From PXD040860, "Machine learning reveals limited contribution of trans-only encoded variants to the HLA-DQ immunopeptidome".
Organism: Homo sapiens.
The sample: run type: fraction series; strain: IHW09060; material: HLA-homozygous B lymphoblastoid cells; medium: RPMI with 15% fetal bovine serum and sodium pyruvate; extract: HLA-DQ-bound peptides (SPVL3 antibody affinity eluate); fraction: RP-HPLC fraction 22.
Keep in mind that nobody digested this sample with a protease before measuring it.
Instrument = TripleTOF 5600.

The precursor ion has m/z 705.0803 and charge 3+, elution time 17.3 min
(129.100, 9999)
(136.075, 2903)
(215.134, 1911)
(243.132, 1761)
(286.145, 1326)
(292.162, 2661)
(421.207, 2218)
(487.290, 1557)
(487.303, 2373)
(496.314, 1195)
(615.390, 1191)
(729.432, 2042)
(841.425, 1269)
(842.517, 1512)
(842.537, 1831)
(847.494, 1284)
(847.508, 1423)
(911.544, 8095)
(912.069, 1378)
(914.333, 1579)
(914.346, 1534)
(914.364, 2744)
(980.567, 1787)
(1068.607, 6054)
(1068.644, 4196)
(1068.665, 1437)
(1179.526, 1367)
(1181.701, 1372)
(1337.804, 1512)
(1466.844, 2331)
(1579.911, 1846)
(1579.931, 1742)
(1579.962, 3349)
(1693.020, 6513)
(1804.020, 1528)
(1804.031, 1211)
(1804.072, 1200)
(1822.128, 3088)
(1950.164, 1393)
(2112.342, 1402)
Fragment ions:
* 136.075 = imm Y
* 243.132 = EL internal
* 292.162 = b2
* 421.207 = b3
* 487.303 = y5
* 615.390 = y6
* 729.432 = y7
* 842.517 = y8
* 911.544 = y16^2+
* 1068.607 = y10
* 1181.701 = y11
* 1337.804 = y12
* 1466.844 = y13
* 1579.931 = y14
* 1693.020 = y15
* 1804.031 = y16-H2O
* 1950.164 = y17
Potential peptides:
1. YKELIERIPELNKVARAA, probability 99%
Modified residues: none; Chemical formula: C95H161N27O27; Calculated mass: 2112.2055 Da; Intensity explained: 48%; Cleavages seen: 12 of 17; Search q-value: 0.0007